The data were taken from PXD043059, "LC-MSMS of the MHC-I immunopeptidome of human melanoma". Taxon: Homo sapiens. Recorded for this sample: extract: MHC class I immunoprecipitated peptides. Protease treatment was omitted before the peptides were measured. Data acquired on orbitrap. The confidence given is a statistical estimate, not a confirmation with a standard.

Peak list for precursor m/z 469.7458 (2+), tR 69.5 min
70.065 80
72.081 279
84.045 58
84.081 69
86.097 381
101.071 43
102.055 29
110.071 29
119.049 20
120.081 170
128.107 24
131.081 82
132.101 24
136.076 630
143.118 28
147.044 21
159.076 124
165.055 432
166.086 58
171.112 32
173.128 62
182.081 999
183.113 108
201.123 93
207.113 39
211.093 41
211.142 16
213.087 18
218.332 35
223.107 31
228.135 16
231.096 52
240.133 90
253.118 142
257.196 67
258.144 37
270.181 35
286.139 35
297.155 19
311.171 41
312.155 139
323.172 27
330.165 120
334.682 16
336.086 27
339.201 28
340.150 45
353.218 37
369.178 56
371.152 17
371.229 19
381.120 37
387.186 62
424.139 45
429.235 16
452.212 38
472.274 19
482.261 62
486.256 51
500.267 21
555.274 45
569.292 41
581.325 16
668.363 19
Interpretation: VTEVGLSAY
Match confidence: firm, 99%
Matched intensity: 68%
Bond coverage: 7 of 8
From protein: Zinc finger protein 106 (ZNF106, Q9H2Y7)
Organism: Homo sapiens
Precursor neutral mass: 937.477 Da
Order taken from the database: V1-T2
Peak labels:
m/z 72.081: imm. V
m/z 84.045: imm. E-H2O
m/z 86.097: imm. L/I
m/z 102.055: imm. E
m/z 131.081: int SA-CO
m/z 136.076: imm. Y
m/z 143.118: int GL-CO
m/z 159.076: int SA
m/z 171.112: int GL
m/z 173.128: a2
m/z 182.081: y1
m/z 183.113: b2-H2O
m/z 201.123: b2
m/z 213.087: int TE-H2O
m/z 231.096: int TE
m/z 240.133: int GLS-H2O
m/z 253.118: y2
m/z 258.144: int GLS
m/z 270.181: int VGL
m/z 286.139: int EVG
m/z 312.155: b3-H2O
m/z 330.165: b3
m/z 340.150: y3
m/z 387.186: int TEVG
m/z 429.235: b4
m/z 486.256: b5
m/z 581.325: b6-H2O
m/z 668.363: b7-H2O